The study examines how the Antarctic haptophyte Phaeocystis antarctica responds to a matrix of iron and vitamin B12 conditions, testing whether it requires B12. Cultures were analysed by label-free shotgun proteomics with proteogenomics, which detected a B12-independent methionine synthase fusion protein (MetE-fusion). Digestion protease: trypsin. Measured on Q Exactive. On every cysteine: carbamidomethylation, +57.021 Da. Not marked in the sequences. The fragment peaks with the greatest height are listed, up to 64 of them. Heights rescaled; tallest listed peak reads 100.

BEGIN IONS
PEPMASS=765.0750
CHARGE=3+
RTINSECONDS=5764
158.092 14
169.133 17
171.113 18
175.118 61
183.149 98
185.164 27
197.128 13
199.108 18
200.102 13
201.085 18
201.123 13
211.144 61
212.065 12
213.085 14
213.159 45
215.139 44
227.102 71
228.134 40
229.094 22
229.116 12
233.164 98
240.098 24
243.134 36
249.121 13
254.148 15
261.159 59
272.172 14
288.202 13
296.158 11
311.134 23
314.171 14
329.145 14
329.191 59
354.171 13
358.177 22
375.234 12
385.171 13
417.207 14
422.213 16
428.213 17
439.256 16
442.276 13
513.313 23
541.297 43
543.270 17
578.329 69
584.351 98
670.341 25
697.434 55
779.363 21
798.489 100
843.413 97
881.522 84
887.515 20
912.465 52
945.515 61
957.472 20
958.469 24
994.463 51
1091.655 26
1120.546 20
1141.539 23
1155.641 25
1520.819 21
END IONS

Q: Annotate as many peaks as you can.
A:
mz,ion
175.118,y1
272.172,y2
329.191,y3
442.276,y4
513.313,y5
584.351,y6
697.434,y7
798.489,y8
945.515,y9
1155.641,y11
578.329,y11++
213.159,b2
541.297,b5
670.341,b6
912.465,b8
158.092,y1-NH3
881.522,y9-CH4SO
1091.655,y11-CH4SO
1120.546,b10-H2O
185.164,a2
296.158,int AEL-H2O
311.134,int EQA-H2O
314.171,int AEL
329.145,int EQA
358.177,int PIM(+15.99)
428.213,int VEQA

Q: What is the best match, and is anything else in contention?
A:
- LVEQAELEPEPIM(+15.99)TLAALGPR (almost certain)

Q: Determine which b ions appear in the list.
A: b2, b5, b6 and b8.

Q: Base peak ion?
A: The m/z 798.489 peak is y8, meaning the last 8 residues (TLAALGPR), charge 1+.

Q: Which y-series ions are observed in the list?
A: y1, y2, y3, y4, y5, y6, y7, y8, y9 and y11.